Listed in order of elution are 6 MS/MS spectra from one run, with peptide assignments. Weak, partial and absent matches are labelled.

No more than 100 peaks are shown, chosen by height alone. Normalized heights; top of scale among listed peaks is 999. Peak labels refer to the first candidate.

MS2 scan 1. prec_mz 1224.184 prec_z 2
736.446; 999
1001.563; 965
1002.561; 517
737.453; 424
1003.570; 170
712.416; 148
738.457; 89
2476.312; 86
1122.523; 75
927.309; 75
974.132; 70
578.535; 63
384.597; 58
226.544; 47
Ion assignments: no assignments
Suggested sequence: none found
Precursor neutral mass: 2446.353 Da

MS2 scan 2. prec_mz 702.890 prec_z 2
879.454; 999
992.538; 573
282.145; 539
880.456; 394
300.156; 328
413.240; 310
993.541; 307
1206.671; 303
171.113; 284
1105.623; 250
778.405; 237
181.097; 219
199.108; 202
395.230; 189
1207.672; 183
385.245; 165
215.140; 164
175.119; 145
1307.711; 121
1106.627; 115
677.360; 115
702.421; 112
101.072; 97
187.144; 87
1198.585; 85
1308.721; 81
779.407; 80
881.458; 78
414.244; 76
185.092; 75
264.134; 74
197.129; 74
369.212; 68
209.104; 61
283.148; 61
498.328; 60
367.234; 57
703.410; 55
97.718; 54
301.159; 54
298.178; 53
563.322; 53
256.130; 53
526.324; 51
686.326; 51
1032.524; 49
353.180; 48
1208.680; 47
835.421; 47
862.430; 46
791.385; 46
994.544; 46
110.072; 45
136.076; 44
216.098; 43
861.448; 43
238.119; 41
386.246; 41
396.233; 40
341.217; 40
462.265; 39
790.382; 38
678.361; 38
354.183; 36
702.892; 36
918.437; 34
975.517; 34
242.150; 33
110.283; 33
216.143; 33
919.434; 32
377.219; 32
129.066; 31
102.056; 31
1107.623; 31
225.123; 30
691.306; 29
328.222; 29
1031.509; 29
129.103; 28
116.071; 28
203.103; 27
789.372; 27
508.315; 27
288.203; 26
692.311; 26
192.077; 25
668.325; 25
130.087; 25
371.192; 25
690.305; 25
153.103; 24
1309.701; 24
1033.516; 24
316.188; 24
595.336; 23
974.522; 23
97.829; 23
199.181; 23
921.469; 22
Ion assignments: 175.119 y1 +R, 288.203 y2 +L, 462.265 y4 +SS, 677.360 y6 +NT, 778.405 y7 +T, 879.454 y8 +T, 992.538 y9 +I, 1105.623 y10 +L, 1206.671 y11 +T, 1307.711 y12 +T, 199.108 b2 +PT, 300.156 b3 +T, 413.240 b4 +L, 526.324 b5 +I, 861.448 y8-H2O, 862.430 y8-NH3, 974.522 y9-H2O, 975.517 y9-NH3, 181.097 b2-H2O, 282.145 b3-H2O, 395.230 b4-H2O, 508.315 b5-H2O, 171.113 a2, 385.245 a4, 498.328 a5, 702.892 precursor(2+), 185.092 TT-H2O internal, 187.144 TL-CO internal, 197.129 TL-H2O internal, 203.103 TT internal, 215.140 TL internal, 216.098 TN internal, 298.178 TTL-H2O internal, 316.188 TTL internal, 328.222 TLI internal, 216.143 TL internal+i, 283.148 b3-H2O+i, 301.159 b3+i, 386.246 a4+i, 396.233 b4-H2O+i, 414.244 b4+i, 678.361 y6+i, 779.407 y7+i, 880.456 y8+i, 881.458 y8+2i, 993.541 y9+i, 994.544 y9+2i, 1106.627 y10+i, 1107.623 y10+2i, 1207.672 y11+i, 1208.680 y11+2i, 1308.721 y12+i
Suggested sequence: PTTLITTNTSSLR (99%)
Precursor neutral mass: 1403.765 Da

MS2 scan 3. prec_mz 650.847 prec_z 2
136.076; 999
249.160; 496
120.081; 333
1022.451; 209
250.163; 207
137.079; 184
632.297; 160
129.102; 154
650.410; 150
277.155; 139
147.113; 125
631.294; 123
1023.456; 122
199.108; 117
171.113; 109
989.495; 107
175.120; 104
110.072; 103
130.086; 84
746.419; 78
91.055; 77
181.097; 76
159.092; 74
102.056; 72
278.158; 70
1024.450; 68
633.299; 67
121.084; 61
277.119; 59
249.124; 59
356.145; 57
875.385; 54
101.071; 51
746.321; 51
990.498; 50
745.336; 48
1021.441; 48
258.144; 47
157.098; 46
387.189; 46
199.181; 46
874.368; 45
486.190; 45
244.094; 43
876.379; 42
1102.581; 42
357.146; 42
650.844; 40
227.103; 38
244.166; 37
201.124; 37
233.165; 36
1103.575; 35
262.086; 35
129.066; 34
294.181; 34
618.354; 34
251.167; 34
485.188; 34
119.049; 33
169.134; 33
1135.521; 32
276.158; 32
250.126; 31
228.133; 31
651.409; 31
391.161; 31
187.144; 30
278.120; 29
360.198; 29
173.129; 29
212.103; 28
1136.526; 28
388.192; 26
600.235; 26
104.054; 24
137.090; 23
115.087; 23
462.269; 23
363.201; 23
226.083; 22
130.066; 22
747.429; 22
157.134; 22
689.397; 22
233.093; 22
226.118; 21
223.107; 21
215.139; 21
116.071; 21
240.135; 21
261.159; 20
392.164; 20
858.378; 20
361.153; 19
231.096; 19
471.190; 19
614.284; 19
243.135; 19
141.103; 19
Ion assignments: 175.120 y1 +R, 363.201 y3 +TS, 462.269 y4 +V, 618.354 y6 +GV, 689.397 y7 +A, 746.419 y8 +G, 989.495 y10 +NE, 1102.581 y11 +I, 199.108 b2 +PT, 181.097 b2-H2O, 294.181 b3-H2O, 171.113 a2, 650.844 precursor(2+), 102.056 E immonium, 990.498 y10+i, 1103.575 y11+i
Suggested sequence: PTINEGAGVVTSR (90%)
Precursor neutral mass: 1299.679 Da

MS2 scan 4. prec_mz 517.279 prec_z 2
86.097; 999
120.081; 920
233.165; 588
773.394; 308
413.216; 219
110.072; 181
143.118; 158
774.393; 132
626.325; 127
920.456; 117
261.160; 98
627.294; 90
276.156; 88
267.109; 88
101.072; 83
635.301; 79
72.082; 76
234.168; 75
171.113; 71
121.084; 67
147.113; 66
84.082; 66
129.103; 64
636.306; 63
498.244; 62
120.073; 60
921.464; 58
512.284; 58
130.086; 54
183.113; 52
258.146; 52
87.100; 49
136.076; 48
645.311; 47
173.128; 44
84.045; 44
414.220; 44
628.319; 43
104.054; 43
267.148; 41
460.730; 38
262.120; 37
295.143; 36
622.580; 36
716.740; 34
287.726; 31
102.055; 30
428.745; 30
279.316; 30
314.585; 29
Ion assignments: 147.113 y1 +K, 276.156 y2 +E, 413.216 y3 +H, 512.284 y4 +V, 626.325 y5 +N, 773.394 y6 +F, 920.456 y7 +F, 460.730 y7(2+), 261.160 b2 +LF, 129.103 y1-H2O, 130.086 y1-NH3, 258.146 y2-H2O, 233.165 a2, 262.120 FN internal, 267.109 HE internal, 267.148 FF-CO internal, 295.143 FF internal, 498.244 FNVH internal, 72.082 V immonium, 84.045 E-H2O immonium, 84.082 K-NH3 immonium, 86.097 L/I immonium, 102.055 E immonium, 110.072 H immonium, 120.081 F immonium, 87.100 L/I immonium+i, 121.084 F immonium+i, 234.168 a2+i, 414.220 y3+i, 774.393 y6+i, 921.464 y7+i
Suggested sequence: LFFNVHEK (99%)
Precursor neutral mass: 1032.543 Da

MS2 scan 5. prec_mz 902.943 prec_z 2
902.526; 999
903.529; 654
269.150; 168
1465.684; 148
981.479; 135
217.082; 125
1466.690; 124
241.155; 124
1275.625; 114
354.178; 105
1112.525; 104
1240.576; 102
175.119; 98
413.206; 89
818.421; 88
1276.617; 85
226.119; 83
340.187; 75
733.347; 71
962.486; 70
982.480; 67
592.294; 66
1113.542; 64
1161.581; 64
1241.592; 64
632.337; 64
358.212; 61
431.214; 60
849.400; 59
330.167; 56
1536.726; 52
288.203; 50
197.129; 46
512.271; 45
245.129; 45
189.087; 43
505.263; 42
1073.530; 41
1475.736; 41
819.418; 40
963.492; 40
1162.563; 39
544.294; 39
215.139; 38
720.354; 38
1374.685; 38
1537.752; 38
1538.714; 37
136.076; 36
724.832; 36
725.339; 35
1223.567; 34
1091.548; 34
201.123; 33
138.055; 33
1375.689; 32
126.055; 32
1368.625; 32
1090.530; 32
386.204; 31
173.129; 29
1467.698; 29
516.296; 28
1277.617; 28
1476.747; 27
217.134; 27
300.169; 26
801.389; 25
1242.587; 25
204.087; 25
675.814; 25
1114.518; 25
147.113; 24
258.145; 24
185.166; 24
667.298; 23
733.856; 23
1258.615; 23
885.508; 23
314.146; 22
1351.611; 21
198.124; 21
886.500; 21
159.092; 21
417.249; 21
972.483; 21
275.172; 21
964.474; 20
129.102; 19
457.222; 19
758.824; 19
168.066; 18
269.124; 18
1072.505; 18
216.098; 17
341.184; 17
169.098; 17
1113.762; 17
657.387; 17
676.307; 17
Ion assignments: 175.119 y1 +R, 288.203 y2 +L, 417.249 y3 +E, 632.337 y5 +NT, 818.421 y6 +W, 981.479 y7 +Y, 1112.525 y8 +M, 1240.576 y9 +Q, 1368.625 y10 +Q, 1465.684 y11 +P, 733.347 y11(2+), 1536.726 y12 +A, 269.150 b2 +(+26)-LE, 340.187 b3 +A, 801.389 y6-NH3, 1223.567 y9-NH3, 1351.611 y10-NH3, 675.814 y10-H2O(2+), 676.307 y10-NH3(2+), 724.832 y11-NH3(2+), 241.155 a2, 354.178 PQQ internal, 136.076 Y immonium, 159.092 W immonium, 725.339 y11-NH3(2+)+i, 819.418 y6+i, 982.480 y7+i, 1466.690 y11+i, 1467.698 y11+2i
Suggested sequence: (+26)-LEAPQQMYWNTELR (85%)
Precursor neutral mass: 1803.871 Da

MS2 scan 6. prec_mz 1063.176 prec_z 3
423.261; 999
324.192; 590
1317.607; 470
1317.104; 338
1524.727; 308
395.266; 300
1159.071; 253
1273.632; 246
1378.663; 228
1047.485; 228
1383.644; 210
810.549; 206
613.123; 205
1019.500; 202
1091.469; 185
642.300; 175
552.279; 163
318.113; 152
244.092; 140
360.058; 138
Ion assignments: 423.261 y3 +YIK, 1524.727 y26(2+), 1273.632 b11, 318.113 ADM internal
Suggested sequence: HALSIYNRAC(cam)SGVDRADMHSMYNIYIK isolated at M+2 (40%) or HALSIYN(deam)RAC(cam)SGVDRADMHSMYNIYIK isolated at M+1 (10%) or HALSIYNRAC(cam)SGVDRADMHSMYN(deam)IYIK isolated at M+1 (5%)
Precursor neutral mass: 3186.506 Da (M+2 peak)

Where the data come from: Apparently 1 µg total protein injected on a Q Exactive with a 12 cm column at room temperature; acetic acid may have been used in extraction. The peptides come from proteins digested with trypsin. MS/MS fragmentation: HCD.